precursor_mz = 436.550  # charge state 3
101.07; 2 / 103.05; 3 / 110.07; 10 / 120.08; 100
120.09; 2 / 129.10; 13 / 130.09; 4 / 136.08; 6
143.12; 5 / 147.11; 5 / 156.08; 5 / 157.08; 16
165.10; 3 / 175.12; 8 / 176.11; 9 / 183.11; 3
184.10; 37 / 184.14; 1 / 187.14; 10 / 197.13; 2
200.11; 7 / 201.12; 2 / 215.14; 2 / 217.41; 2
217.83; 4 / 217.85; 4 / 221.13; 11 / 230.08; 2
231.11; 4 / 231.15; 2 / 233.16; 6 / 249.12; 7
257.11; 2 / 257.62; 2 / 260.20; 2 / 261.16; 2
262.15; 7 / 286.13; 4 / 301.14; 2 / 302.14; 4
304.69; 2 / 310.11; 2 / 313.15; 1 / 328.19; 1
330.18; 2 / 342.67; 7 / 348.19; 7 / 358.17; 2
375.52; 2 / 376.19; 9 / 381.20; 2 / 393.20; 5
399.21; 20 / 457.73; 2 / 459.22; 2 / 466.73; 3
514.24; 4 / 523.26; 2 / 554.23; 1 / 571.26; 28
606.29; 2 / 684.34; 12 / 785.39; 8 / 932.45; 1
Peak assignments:
- y1, 175.12
- y2, 262.15
- y3, 399.21
- y3++, 200.11
- y4, 514.24
- y4++, 257.62
- y5, 571.26
- y5++, 286.13
- y6, 684.34
- y6++, 342.67
- y7, 785.39
- y7++, 393.20
- y8, 932.45
- y8++, 466.73
- b2, 376.19
- b3, 523.26
- y3-H2O, 381.20
- y5-NH3, 554.23
- y8-H2O++, 457.73
- b2-H2O, 358.17
- b4-H2O, 606.29
- a2, 348.19
- internal-TI-CO, 187.14
- internal-TI-H2O, 197.13
- internal-TI, 215.14
- internal-FT-CO, 221.13
- internal-FT-H2O, 231.11
- internal-FT, 249.12
- internal-GDH, 310.11
- imm(H), 110.07
- imm(F), 120.08
Best match: FK[+100.0160]FTIGDHSR
Conf.: firm
Share of listed intensity explained: 65% | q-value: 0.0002 | From protein: WD repeat-containing protein 1 (Wdr1, O88342) | Protein positions: 181-190 | Taxon: Mus musculus | Precursor neutral mass: 1306.628 Da

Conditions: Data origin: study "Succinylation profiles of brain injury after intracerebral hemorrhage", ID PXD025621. The sample under study is from Mus musculus. Sample details: strain: C57BL/6; material: brain tissue; treatment: sham (saline injection); time: 3 days after surgery; extract: succinyllysine-enriched peptides. Digestion was done with trypsin. The instrument was Q Exactive HF, and the fragmentation method was HCD.